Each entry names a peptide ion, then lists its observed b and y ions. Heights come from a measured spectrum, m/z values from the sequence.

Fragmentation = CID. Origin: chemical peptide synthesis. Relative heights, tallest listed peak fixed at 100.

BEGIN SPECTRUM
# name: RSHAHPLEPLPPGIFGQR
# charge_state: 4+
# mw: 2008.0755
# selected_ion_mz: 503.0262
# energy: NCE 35
      m/z intensity       ion
  152.092         1      y2++
  175.119         1        y1
  191.103         1      b3++
  197.103         1     b5+++
  229.454         1     b6+++
  244.140         1        b2
  254.137         3      y4++
  267.149         1     b7+++
  295.151         2      b5++
  303.178         1        y2
  310.679         1      y5++
  339.190         1      y6++
  342.514         2     b9+++
  360.199         8        y3
  380.209         2    b10+++
  387.716         2      y7++
  400.220         1      b7++
  412.560        14    b11+++
  436.243        91      y8++
  444.911         3    b12+++
  452.236         1        b4
  463.918         4    b13+++
  492.785         5      y9++
  507.267         1        y4
  513.267         4      b9++
  519.956         1    y14+++
  541.311         1     y10++
  543.635         1    y15+++
  550.635         7    b15+++
  569.642       100    b16+++
  569.809       100     b10++
  589.295         2        b5
  589.321         2    y16+++
  612.329         2    b17+++
  618.332         3    y17+++
  618.336         3     b11++
  620.352         2        y5
  677.373         3        y6
  686.348         1        b6
  695.373        18     b13++
  710.901         1     y13++
  751.915        11     b14++
  774.426         9        y7
  779.430         1     y14++
  799.432         1        b7
  871.478         2        y8
  883.478         1     y16++
 1025.528         1        b9
 1138.612         1       b10
END SPECTRUM

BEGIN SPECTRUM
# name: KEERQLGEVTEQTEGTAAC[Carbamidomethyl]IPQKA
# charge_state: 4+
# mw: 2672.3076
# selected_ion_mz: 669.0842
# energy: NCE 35
      m/z intensity       ion
  194.097         1      b3++
  218.150         4        y2
  222.134        10      y4++
  224.454         1     b5+++
  258.145         2        b2
  262.149         1     b6+++
  272.148         1      b4++
  281.156         1     b7+++
  324.170         1     b8+++
  336.177         1      b5++
  346.208         1        y3
  357.193         2     b9+++
  358.692         2      y6++
  387.187         1        b3
  394.210         4      y7++
  421.230         1      b7++
  429.729         3      y8++
  443.261        48        y4
  476.576         3    b12+++
  480.253         3      y9++
  508.763         8     y10++
  510.258         3    b13+++
  535.285         7      b9++
  543.289         2        b4
  553.272         3    b14+++
  556.345        13        y5
  572.280        11    b15+++
  573.285         4     y11++
  623.808       100     y12++
  629.641        16    b17+++
  650.331         5     b11++
  653.320        39    b18+++
  671.347         1        b5
  687.838         4     y13++
  706.664        12    b19+++
  714.360        22     b12++
  716.376        29        y6
  744.358        32    b20+++
  752.359         3     y14++
  764.884         6     b13++
  776.709         4    b21+++
  784.431         2        b6
  787.413        29        y7
  802.883         3     y15++
  819.396        27    b22+++
  829.405        17     b14++
  841.453         1        b7
  852.417         2     y16++
  857.916         8     b15++
  858.450        14        y8
  862.094        10    b23+++
  908.440        10     b16++
  943.958        12     b17++
  945.449         5     y18++
  959.498         7        y9
  970.495         6        b8
 1001.991         1     y19++
 1016.519         2       y10
 1059.492        14     b19++
 1066.020         1     y20++
 1069.564         1        b9
 1116.034        14     b20++
 1145.562         1       y11
 1170.611         1       b10
 1208.592         2     y22++
 1228.590         1     b22++
 1246.610         1       y12
 1292.637         1     b23++
 1374.668         1       y13
END SPECTRUM

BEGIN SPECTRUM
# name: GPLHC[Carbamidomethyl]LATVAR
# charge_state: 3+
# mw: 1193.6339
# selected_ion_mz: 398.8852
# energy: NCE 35
      m/z intensity       ion
  155.081         7        b2
  173.116         8      y3++
  175.119         8        y1
  203.116         3      b4++
  223.640         8      y4++
  246.156        22        y2
  259.158         3      y5++
  268.166         4        b3
  283.131         4      b5++
  315.700         3      y6++
  339.673        43      b6++
  345.224        29        y3
  375.192       100      b7++
  405.224         5        b4
  446.272        83        y4
  464.245         6      y8++
  475.250         6      b9++
  510.768         4     b10++
  517.309        24        y5
  520.787        10      y9++
  565.255        13        b5
  569.313        13     y10++
  630.393         1        y6
  678.339         5        b6
  749.376         9        b7
  790.424         1        y7
  850.424         1        b8
END SPECTRUM

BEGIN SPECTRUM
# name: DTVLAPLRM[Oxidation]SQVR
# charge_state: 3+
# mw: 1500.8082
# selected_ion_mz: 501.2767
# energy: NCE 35
      m/z intensity       ion
  175.119         1        y1
  217.082         7        b2
  245.143         1      y4++
  274.187         1        y2
  316.150         8        b3
  318.660         1      y5++
  396.711         1      y6++
  402.246         1        y3
  429.234        14        b4
  433.758         1      b8++
  453.253         1      y7++
  501.779         1      y8++
  537.298        28      y9++
  550.792         1     b10++
  593.840       100     y10++
  614.821         1     b11++
  636.313         1        y5
  643.374        49     y11++
  664.356         1     b12++
  693.898         1     y12++
  710.408         1        b7
  792.414         1        y6
  905.499         1        y7
END SPECTRUM

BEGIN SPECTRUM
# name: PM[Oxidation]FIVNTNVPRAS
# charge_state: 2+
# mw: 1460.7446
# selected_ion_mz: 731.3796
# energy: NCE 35
      m/z intensity       ion
  245.095         9        b2
  333.188         1        y3
  392.164        22        b3
  430.241       100        y4
  479.259         1      y9++
  505.248        28        b4
  529.309        13        y5
  604.316        23        b5
  609.336         2     y11++
  643.340        31     b11++
  643.352        31        y6
  678.858        30     b12++
  682.853        23     y12++
  718.359         3        b6
  744.400        15        y7
  819.407         2        b7
  858.443        47        y8
  933.450         3        b8
  957.511        48        y9
 1032.518        42        b9
 1070.595        13       y10
 1217.664        34       y11
 1364.699         1       y12
END SPECTRUM

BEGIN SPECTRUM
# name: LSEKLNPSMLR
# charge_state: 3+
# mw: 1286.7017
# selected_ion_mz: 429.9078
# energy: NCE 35
      m/z intensity       ion
  175.119         1        y1
  201.123        10        b2
  210.125         1      y3++
  286.176         1      b5++
  288.203         4        y2
  302.168        34      y5++
  330.166         1        b3
  343.198         7      b6++
  359.189         2      y6++
  391.724         4      b7++
  415.731         1      y7++
  419.243        20        y3
  435.240         1      b8++
  458.261         1        b4
  479.779         5      y8++
  500.760         1      b9++
  506.276         6        y4
  544.300        44      y9++
  557.302         1     b10++
  571.345         4        b5
  587.816       100     y10++
  603.328        15        y5
  685.388        13        b6
  717.371         1        y6
  782.441         1        b7
  830.455         1        y7
  869.473         1        b8
 1000.513         1        b9
END SPECTRUM

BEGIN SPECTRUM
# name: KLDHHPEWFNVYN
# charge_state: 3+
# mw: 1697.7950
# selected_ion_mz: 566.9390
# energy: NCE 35
      m/z intensity       ion
  179.110         1      b3++
  242.186         1        b2
  296.124         5        y2
  316.169         1      b5++
  357.213         1        b3
  395.193         1        y3
  429.217         1      b7++
  494.272         1        b4
  509.235         1        y4
  522.257         1      b8++
  595.791         1      b9++
  603.272         1      y9++
  631.331         1        b5
  652.812         2     b10++
  656.304         1        y5
  671.802         1     y10++
  702.346        48     b11++
  728.384         1        b6
  729.315         1     y11++
  783.878       100     b12++
  842.383         1        y6
  857.426         1        b7
  971.426         1        y7
 1043.506         1        b8
 1068.479         1        y8
 1190.574         1        b9
END SPECTRUM

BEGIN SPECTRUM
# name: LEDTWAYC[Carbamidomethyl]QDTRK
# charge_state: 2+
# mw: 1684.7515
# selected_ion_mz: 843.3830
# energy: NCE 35
      m/z intensity       ion
  243.134         1        b2
  303.214         3        y2
  358.161         5        b3
  404.193        32      y6++
  404.262        32        y3
  459.209        11        b4
  519.289        11        y4
  521.243         5      y8++
  614.282        13      y9++
  645.288         7        b5
  647.347        16        y5
  664.806        52     y10++
  716.325        11        b6
  722.320        58     y11++
  770.330         6     b12++
  786.841        16     y12++
  807.378        71        y6
  879.388        11        b7
  970.441        85        y7
 1039.419         3        b8
 1041.478       100        y8
 1167.478         3        b9
 1227.557        32        y9
 1282.505         9       b10
 1328.605         3       y10
 1383.552         2       b11
 1443.632         8       y11
 1539.653         4       b12
 1572.675         1       y12
END SPECTRUM